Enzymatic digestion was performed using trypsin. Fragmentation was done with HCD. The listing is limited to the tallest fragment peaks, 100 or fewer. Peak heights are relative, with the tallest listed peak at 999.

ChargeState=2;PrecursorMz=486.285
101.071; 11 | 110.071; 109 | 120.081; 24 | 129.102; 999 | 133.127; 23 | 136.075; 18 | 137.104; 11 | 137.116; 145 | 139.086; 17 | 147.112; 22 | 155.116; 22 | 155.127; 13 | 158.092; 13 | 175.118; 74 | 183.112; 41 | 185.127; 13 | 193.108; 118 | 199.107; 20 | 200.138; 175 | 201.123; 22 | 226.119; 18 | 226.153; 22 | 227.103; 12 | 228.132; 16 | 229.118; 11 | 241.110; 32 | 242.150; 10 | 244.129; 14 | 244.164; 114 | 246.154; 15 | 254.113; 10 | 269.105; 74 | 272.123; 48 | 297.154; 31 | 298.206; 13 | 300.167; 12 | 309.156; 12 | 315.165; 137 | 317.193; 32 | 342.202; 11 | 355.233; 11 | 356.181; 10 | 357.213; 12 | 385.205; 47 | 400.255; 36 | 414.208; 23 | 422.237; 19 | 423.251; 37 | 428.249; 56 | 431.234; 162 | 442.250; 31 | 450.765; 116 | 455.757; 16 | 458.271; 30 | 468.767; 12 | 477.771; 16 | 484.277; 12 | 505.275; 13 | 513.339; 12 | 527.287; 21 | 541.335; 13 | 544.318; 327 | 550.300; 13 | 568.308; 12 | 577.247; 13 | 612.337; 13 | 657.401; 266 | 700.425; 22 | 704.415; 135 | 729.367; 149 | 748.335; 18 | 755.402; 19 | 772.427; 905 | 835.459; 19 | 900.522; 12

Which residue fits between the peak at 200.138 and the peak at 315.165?
The distance between the peaks is 115.027, which fits the residue mass of aspartate (D), 115.027.

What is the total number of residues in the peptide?
9 residues in total.

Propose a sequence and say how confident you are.
1) AKDIINAAR | 0.99

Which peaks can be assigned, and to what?
y1 at 175.12, y2 at 246.15, y3 at 317.19, y4 at 431.23, y5 at 544.32, y6 at 657.40, y7 at 772.43, y8 at 900.52, y8(2+) at 450.77, b2 at 200.14, b3 at 315.17, b4 at 428.25, b5 at 541.34, y1-NH3 at 158.09, y3-NH3 at 300.17, y4-NH3 at 414.21, y5-NH3 at 527.29, y7-NH3 at 755.40, y8-NH3(2+) at 442.25, b2-NH3 at 183.11, b3-H2O at 297.15, a4 at 400.26, a5 at 513.34, parent-NH3(2+) at 477.77, int. DI-CO at 201.12, int. IN at 228.13, int. DI at 229.12, int. KD at 244.13, int. DII at 342.20, int. KDI at 357.21

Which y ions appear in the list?
y1, y2, y3, y4, y5, y6, y7 and y8.

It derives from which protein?
Selenocysteine lyase (SCLY, Q96I15), residues 71 to 79.